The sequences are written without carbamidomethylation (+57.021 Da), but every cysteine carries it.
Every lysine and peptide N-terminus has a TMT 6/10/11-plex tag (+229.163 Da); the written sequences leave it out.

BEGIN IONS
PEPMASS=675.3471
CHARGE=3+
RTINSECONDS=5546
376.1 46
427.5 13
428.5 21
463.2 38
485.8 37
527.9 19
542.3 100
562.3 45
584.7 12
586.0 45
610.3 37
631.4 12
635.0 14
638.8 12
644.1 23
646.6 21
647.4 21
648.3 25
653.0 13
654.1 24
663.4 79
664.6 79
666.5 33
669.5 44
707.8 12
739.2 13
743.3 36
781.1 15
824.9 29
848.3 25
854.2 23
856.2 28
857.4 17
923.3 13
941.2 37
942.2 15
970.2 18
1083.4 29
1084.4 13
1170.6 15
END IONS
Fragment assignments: [(542.3, "b8(2+)"), (376.1, "y1"), (586.0, "b9(2+)"), (669.5, "prec-H2O(3+)"), (463.2, "y2"), (941.2, "y6"), (610.3, "y3"), (485.8, "b7(2+)"), (743.3, "b5"), (824.9, "b13(2+)"), (1083.4, "b8"), (856.2, "b6"), (644.1, "b4"), (854.2, "y5"), (527.9, "y7(2+)"), (970.2, "b7"), (857.4, "b6 iso1"), (781.1, "b12(2+)"), (942.2, "y6 iso1"), (1170.6, "b9"), (1084.4, "b8 iso1"), (923.3, "y6-H2O"), (427.5, "y5(2+)"), (739.2, "y4"), (584.7, "y8(2+)"), (707.8, "b11(2+)")]
Best hit: DDPSVINISDEM(ox)SK
Chance of being right: 99%
Could also be: none
Modified residues: oxidation on M12; Molecular formula: C79[13C]8H144N18[15N]2O32S; Precursor error: +0.5 ppm; Matched intensity: 63%; Cleavages seen: 10 of 13; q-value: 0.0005; Order not fixed by the main ion series: D1-S4

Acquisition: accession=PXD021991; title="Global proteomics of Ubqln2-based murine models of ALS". The study's record names Homo sapiens and Mus musculus. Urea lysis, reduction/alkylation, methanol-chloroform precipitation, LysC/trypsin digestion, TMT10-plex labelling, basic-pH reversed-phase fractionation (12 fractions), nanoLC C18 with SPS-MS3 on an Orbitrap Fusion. Conditions of this sample: material: hippocampus; tmt channels: Ubqln2 knockout and wild type littermates mixed; method: TMT10-plex SPS-MS3, Orbitrap Fusion; fraction: 6. The proteins were cleaved with trypsin. The spectra were recorded with CID fragmentation. Fragment m/z values are accurate only to about 0.5.